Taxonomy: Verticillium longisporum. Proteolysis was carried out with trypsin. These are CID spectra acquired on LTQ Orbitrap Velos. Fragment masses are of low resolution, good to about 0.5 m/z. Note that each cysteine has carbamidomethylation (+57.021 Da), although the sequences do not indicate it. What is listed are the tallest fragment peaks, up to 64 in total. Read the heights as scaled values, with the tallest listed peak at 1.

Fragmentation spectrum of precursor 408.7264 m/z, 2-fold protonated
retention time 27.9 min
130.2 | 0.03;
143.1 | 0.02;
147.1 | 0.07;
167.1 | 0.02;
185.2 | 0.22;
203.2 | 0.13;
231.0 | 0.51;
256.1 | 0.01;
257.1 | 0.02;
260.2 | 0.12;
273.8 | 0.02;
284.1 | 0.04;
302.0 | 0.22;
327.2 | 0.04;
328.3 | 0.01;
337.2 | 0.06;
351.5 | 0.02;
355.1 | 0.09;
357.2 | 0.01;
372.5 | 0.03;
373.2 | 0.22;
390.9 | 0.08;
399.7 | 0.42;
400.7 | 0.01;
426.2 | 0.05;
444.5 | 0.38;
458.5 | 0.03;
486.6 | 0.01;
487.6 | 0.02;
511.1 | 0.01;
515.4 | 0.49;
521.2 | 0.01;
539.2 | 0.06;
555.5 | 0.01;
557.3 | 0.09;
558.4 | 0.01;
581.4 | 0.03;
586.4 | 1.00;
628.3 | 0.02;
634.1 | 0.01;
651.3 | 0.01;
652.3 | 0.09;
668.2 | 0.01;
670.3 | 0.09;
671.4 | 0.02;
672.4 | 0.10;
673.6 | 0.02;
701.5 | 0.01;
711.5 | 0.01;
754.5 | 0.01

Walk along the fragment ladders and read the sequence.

For the precursor at m/z 408.7264 in charge state 2+, the neutral mass is 815.438 Da.

For the y series, read from the C-terminus and start from water plus a proton (19.018):
y1 147.1: +128.1 = K/Q
y2 260.2: +113.1 = L/I
y4 444.5: +184.3 = possibly A + L/I, or P + S
y5 515.4: +70.9 = A
y6 586.4: +71.0 = A
Taking the last y ion from MH+ leaves 230.0 = possibly D + D, or E + T, or M + V

We read the b series from the N-terminus, starting from a proton (1.007):
b2 231.0: +230.0 = possibly D + D, or E + T, or M + V
b3 302.0: +71.0 = A
b(n) 557.3: +255.3 = possibly R + V
b(n) 670.3: +113.0 = L/I
The gap from the last b ion to the whole peptide (MH+, less water) is 128.1, which corresponds to K/Q

From these steps alone: <230.0>AA<184.3>L(K/Q). Any L could be I.

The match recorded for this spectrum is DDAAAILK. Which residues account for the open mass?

Gap 230.0 -> DD (230.054)
Gap 184.3 -> AI (184.121)
Whole peptide: calculated 815.439 Da, measured 815.438.

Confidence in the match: confident, 99%
Assignments:
586.4  y6
231.0  b2
515.4  y5
399.7  prec-H2O 2+
444.5  y4
373.2  y3 or b4
302.0  b3
203.2  a2
260.2  y2
652.3  b7-H2O
557.3  b6
670.3  b7
355.1  b4-H2O
147.1  y1
539.2  b6-H2O
426.2  b5-H2O
284.1  b3-H2O
130.2  y1-NH3
671.4  b7 M+1
558.4  b6 M+1